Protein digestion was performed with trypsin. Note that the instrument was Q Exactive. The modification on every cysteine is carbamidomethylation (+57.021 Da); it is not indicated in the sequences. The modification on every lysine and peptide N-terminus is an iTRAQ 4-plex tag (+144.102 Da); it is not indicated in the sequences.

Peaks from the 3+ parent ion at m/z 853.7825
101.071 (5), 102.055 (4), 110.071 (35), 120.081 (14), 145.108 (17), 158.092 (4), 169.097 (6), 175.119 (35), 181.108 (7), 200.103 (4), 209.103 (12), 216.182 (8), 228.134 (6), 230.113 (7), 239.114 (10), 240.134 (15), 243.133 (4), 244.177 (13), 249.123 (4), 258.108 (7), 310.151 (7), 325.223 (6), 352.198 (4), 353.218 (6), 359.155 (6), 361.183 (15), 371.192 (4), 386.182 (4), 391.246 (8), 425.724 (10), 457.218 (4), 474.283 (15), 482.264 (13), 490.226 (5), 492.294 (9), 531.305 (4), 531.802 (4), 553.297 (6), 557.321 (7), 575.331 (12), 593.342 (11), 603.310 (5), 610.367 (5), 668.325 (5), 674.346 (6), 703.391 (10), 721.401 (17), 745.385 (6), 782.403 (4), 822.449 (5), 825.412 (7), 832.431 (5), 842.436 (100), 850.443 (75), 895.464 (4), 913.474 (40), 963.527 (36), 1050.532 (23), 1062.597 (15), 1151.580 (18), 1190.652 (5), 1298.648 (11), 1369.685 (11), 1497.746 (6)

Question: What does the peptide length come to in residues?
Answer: A total of 22 residues.

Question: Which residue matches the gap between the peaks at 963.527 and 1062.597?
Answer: Difference 99.070, in line with valine (V) (residue mass 99.068).

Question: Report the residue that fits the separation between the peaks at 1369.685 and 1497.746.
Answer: The interval measures 128.061 and matches glutamine (Q), residue mass 128.059.

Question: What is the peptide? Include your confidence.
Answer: VFTTQELVQAFTHAPAALEADR (99%)

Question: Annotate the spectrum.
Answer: 101.07 = Imm-Q, 102.06 = Imm-E, 110.07 = Imm-H, 120.08 = Imm-F, 145.11 = whole tag, 158.09 = y1-NH3+, 169.10 = AP internal, 175.12 = y1+, 181.11 = HA-CO internal, 200.10 = QA internal, 209.10 = HA internal, 216.18 = a1+, 228.13 = VQ internal, 230.11 = TQ internal, 239.11 = TH internal, 240.13 = APA internal, 243.13 = EL internal, 244.18 = b1+, 249.12 = FT internal, 258.11 = QE internal, 310.15 = THA internal, 353.22 = PAAL internal, 359.16 = TQE internal, 361.18 = y3+, 371.19 = QEL internal, 386.18 = FTH internal, 391.25 = b2+, 457.22 = AFTH internal, 474.28 = b3-H2O+, 482.26 = PAALE internal, 490.23 = y4+, 492.29 = b3+, 553.30 = PAALEA internal, 575.33 = b4-H2O+, 593.34 = b4+, 603.31 = y5+, 674.35 = y6+, 703.39 = b5-H2O+, 721.40 = b5+, 745.39 = y7+, 822.45 = a6+, 825.41 = y8-NH3+, 832.43 = b6-H2O+, 842.44 = y8+, 850.44 = b6+, 895.46 = y9-H2O+, 913.47 = y9+, 963.53 = b7+, 1050.53 = y10+, 1062.60 = b8+, 1151.58 = y11+, 1190.65 = b9+, 1298.65 = y12+, 1369.69 = y13+, 1497.75 = y14+

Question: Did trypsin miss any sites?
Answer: It has none.